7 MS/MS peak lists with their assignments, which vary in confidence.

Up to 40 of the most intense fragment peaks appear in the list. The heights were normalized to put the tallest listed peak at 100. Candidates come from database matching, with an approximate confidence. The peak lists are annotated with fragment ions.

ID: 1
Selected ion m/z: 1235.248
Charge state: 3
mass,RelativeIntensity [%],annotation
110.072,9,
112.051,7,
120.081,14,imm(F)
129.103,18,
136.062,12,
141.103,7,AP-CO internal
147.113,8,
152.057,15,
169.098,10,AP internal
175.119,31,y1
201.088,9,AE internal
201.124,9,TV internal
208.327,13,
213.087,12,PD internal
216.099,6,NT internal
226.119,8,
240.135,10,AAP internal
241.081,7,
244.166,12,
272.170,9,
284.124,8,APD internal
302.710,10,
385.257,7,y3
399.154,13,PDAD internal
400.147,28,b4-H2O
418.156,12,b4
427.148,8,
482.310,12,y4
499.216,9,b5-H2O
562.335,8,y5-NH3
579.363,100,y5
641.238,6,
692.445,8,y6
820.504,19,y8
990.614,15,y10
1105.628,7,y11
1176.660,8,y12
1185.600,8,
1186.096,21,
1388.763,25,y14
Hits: {"DSNTVGFAEQKPNNDSSTS[Phospho]LAAPDADGLGALPPPIR selected as M+1": "speculative", "DSNTVGFAEQKPNNDS[Phospho]STSLAAPDADGLGALPPPIR selected as M+1": "speculative", "DSNTVGFAEQKPNNDSS[Phospho]TSLAAPDADGLGALPPPIR selected as M+1": "speculative", "DSNTVGFAEQKPNNDSST[Phospho]SLAAPDADGLGALPPPIR selected as M+1": "speculative"}
These differ only in where the modification sits.

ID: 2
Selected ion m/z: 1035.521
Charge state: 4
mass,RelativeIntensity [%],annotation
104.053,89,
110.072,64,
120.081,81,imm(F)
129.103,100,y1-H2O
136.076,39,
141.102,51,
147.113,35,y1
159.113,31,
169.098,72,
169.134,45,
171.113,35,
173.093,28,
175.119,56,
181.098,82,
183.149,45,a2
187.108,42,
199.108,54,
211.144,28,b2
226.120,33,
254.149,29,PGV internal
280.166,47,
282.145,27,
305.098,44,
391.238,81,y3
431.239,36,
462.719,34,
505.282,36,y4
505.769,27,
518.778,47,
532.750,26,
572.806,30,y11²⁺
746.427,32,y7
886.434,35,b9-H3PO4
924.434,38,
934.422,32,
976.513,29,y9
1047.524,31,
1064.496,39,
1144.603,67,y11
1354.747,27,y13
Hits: {"IPGVDFSTS[Phospho]PVATPTVATGAQTDFKVDPLPATEGALNPFK selected as M+2": "speculative", "IPGVDFSTSPVAT[Phospho]PTVATGAQTDFKVDPLPATEGALNPFK selected as M+2": "speculative", "IPGVDFS[Phospho]TSPVATPTVATGAQTDFKVDPLPATEGALNPFK selected as M+2": "speculative", "IPGVDFST[Phospho]SPVATPTVATGAQTDFKVDPLPATEGALNPFK selected as M+2": "speculative"}
These differ only in where the modification sits.

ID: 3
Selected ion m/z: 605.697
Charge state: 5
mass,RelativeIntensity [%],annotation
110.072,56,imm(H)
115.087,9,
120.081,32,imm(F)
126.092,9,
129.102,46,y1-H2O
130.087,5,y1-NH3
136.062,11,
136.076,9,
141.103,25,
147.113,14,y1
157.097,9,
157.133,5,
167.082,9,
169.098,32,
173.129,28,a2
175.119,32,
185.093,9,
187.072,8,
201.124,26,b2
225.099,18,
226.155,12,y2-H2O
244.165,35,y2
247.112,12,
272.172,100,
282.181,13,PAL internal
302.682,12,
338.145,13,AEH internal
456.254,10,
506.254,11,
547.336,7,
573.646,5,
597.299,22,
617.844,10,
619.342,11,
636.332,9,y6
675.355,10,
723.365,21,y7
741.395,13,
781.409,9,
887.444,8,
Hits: {"LSPALIAEHGKDIQHAPGS[Phospho]NPSSGFSTPK selected as M+1": "speculative", "LSPALIAEHGKDIQHAPGSNPS[Phospho]SGFSTPK selected as M+1": "speculative", "LS[Phospho]PALIAEHGKDIQHAPGSNPSSGFSTPK selected as M+1": "speculative"}
These differ only in where the modification sits.

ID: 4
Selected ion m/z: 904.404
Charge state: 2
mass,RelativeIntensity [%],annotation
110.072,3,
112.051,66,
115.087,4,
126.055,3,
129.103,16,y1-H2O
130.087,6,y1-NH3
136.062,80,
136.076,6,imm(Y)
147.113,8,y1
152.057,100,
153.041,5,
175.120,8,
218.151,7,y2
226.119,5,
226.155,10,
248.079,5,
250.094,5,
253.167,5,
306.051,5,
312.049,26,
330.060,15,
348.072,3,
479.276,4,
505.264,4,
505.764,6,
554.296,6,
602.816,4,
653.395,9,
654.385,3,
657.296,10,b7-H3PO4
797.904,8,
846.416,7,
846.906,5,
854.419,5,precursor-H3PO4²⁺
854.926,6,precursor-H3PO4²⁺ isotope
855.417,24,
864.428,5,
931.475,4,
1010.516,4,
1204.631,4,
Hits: {"ASGERSS[Phospho]PTVTTGNYAK selected as M+2": "speculative", "ASGERS[Phospho]SPTVTTGN[Deamidated]YAK selected as M+1": "speculative", "ASGERS[Phospho]SPTVTTGNYAK selected as M+2": "speculative", "ASGERSSPTVT[Phospho]TGNYAK selected as M+2": "speculative"}

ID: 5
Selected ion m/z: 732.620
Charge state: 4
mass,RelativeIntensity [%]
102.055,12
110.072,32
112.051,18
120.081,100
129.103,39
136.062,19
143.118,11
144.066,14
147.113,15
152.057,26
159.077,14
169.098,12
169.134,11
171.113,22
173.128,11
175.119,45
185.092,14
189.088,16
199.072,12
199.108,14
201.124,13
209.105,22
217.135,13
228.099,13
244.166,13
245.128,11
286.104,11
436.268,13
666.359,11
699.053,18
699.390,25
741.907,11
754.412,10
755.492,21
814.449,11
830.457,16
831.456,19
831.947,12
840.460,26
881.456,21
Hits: not identified

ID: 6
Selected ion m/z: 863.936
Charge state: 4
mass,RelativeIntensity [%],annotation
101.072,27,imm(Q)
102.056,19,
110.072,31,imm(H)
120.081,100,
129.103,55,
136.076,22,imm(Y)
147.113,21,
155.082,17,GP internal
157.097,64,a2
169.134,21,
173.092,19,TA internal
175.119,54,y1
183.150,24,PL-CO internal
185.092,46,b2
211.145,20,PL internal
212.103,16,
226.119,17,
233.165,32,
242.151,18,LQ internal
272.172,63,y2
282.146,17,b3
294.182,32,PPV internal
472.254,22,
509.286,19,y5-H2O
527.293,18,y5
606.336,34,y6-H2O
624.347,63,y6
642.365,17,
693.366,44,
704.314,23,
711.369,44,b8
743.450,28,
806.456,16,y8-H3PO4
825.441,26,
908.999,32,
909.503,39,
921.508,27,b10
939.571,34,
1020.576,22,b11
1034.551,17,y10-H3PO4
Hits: {"SPPVTGTAPLVLQTGVGYAHGPMSPMIS[Phospho]PPASPR selected as M+2": "good", "SPPVTGTAPLVLQTGVGYAHGPMSPMISPPAS[Phospho]PR selected as M+2": "speculative"}
These differ only in where the modification sits.
Mods: phosphorylation on S28
Theoretical neutral mass: 3449.6877 Da
Backbone bonds with an ion: 9 of 33
Order taken from the database: S1-P2, V4-A8, P9-L10, L12-S28, P30-S32

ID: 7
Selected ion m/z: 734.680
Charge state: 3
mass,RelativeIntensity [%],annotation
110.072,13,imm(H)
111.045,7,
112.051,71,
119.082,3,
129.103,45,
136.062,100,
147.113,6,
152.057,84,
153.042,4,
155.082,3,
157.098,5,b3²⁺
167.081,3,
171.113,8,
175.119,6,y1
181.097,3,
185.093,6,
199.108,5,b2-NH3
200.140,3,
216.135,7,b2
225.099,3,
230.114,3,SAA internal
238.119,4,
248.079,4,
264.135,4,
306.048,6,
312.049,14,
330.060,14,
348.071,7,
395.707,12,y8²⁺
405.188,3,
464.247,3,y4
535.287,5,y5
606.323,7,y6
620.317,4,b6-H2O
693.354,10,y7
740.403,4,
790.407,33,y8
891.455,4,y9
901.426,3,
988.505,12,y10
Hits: {"SKPTHSPGPSAS[Phospho]PTPSAASTTR": "tentative", "SKPTHS[Phospho]PGPSASPTPSAASTTR": "speculative", "SKPTHSPGPS[Phospho]ASPTPSAASTTR": "speculative", "SKPT[Phospho]HSPGPSASPTPSAASTTR": "speculative"}
These differ only in where the modification sits.

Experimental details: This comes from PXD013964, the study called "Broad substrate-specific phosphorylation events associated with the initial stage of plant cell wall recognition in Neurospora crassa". Species sampled: Neurospora crassa. Enzyme used for proteolysis: trypsin. Tandem mass spectra were obtained on Q Exactive.